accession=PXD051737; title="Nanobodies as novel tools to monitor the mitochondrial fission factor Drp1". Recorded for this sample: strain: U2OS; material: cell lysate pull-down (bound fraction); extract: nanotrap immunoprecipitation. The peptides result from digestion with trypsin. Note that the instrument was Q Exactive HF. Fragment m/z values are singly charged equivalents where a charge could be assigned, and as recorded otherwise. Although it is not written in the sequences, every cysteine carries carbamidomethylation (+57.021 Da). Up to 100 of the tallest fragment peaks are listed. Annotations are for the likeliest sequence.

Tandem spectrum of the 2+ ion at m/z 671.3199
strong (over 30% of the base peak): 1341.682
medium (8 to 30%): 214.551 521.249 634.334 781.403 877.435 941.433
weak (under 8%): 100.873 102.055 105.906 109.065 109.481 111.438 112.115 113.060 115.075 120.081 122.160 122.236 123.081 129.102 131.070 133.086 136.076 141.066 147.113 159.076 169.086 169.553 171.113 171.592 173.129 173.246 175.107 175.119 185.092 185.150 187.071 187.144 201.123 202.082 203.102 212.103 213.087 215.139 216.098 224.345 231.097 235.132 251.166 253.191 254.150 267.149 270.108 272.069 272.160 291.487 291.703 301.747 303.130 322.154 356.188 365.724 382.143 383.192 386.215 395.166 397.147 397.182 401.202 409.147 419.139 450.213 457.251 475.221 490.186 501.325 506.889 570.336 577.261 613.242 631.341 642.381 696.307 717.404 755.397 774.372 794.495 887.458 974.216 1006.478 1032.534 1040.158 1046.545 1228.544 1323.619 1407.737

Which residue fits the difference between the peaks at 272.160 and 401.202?
Peak-to-peak difference 129.042; matches glutamate (E), residue mass 129.043.

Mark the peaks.
175.119 [y_1], 322.154 [y_2], 450.213 [y_3], 521.249 [y_4], 634.334 [y_5], 781.403 [y_6], 941.433 [y_7], 1228.544 [y_10], 171.113 [b_2], 272.160 [b_3], 401.202 [b_4], 386.215 [y_3-CH4SO], 457.251 [y_4-CH4SO], 570.336 [y_5-CH4SO], 717.404 [y_6-CH4SO], 877.435 [y_7-CH4SO], 1006.478 [y_8-CH4SO], 577.261 [y_9-H2O^2], 254.150 [b_3-H2O], 383.192 [b_4-H2O], 102.055 [imm E], 120.081 [imm F]

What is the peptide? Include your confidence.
{"LGTECFLAQM[+15.9949]R": "99%"}

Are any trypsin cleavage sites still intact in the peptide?
Zero.

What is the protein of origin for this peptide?
Centromere/kinetochore protein zw10 homolog (ZW10, O43264), residues 584 to 594.